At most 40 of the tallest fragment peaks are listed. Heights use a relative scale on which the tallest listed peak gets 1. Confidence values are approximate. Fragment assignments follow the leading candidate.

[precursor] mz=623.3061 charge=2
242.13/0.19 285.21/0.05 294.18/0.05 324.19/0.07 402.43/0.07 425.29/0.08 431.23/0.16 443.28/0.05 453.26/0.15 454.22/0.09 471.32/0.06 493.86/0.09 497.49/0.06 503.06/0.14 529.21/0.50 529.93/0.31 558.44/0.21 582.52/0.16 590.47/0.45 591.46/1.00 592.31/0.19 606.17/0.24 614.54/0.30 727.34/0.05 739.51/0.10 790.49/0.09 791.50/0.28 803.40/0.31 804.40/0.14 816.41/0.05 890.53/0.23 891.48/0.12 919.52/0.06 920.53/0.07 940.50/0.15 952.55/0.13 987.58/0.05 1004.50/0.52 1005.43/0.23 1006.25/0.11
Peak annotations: {"294.18": "y2 +M[Oxidation]K", "431.23": "y3 +H", "803.40": "y6 +PQF", "402.43": "y6^2", "890.53": "y7 +S", "1004.50": "y8 +N", "503.06": "y8^2", "242.13": "b2 +IQ", "443.28": "b4 +NS", "952.55": "b8", "987.58": "y8-17", "493.86": "y8-18^2", "425.29": "b4-18", "614.54": "parent-18^2", "804.40": "y6 isotope", "891.48": "y7 isotope", "1005.43": "y8 isotope"}
Shortlist:
  IQNSPQFHM[Oxidation]K, 99%
Modified residues: oxidation on M9 | Elemental formula: C54H84N16O16S | Theoretical neutral mass: 1244.5972 Da | Share of listed intensity explained: 39% | Backbone bonds with an ion: 5 of 9 | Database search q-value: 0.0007 | Measured neutral mass: 1244.598 Da | Residues whose order the peaks leave open: I1-Q2, P5-F7, M9-K10

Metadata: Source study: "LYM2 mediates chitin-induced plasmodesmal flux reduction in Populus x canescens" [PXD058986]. Organism(s): Populus tremula x Populus alba. The sample: strain: INRA 717-1B4; material: leaf; extract: chitin bead affinity pull-down, SDS-PAGE gel slice in-gel tryptic digest. Digestion enzyme: trypsin. Spectrometer: LTQ Orbitrap Velos. Fragment m/z values are accurate only to about 0.5.